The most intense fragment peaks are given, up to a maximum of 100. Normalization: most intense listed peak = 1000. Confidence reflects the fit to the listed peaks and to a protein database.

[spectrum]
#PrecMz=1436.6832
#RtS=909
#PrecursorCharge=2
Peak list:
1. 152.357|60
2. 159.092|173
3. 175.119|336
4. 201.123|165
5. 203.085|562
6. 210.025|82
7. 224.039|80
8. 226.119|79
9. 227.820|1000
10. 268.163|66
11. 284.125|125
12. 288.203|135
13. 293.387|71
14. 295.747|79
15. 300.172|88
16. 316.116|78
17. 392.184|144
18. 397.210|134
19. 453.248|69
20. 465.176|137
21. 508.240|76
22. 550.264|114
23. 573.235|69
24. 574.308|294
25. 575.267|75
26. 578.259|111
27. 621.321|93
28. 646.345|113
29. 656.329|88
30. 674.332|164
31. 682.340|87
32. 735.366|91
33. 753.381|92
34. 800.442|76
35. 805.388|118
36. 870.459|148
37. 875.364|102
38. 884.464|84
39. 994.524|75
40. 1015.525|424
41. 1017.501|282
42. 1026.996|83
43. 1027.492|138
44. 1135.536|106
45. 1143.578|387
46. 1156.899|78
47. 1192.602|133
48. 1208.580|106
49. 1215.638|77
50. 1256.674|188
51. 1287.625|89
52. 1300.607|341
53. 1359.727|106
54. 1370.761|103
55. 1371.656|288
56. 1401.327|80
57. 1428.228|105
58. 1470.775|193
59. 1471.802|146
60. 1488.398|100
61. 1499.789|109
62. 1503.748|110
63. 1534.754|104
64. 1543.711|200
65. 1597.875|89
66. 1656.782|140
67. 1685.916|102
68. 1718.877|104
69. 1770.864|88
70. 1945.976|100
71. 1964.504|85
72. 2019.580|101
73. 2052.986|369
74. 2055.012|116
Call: LYDWLEPGELLGDAPADWAADWAAAR (strong)
Modifications: none | Error: +0.5 ppm | Bond coverage: 10 of 25
Identified fragments: [(159.092, "immonium W"), (175.119, "y1"), (284.125, "int. EPG"), (300.172, "y3-NH3"), (392.184, "b3"), (397.210, "int. LEPG"), (465.176, "int. YDW"), (550.264, "a4"), (574.308, "y5"), (578.259, "b4"), (1017.501, "y9"), (1026.996, "y20++"), (1027.492, "y20++ iso1"), (1300.607, "y12"), (1371.656, "y13"), (1543.711, "y15"), (1656.782, "y16"), (2052.986, "y20")]

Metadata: Colonies lysed in urea or SDS loading buffer with heat, short SDS-PAGE stacking into one band, in-gel trypsin digestion, desalting; nanoLC C18 20-min gradient, Orbitrap Exploris 240 positive mode DDA. The sample: material: bacterial colonies isolated from retail chicken meat; medium: selective agar, microaerobic, 37 °C; extract: whole-cell lysate, in-gel trypsin digest. Cleaved with trypsin. Instrument for these spectra: Orbitrap Exploris 240.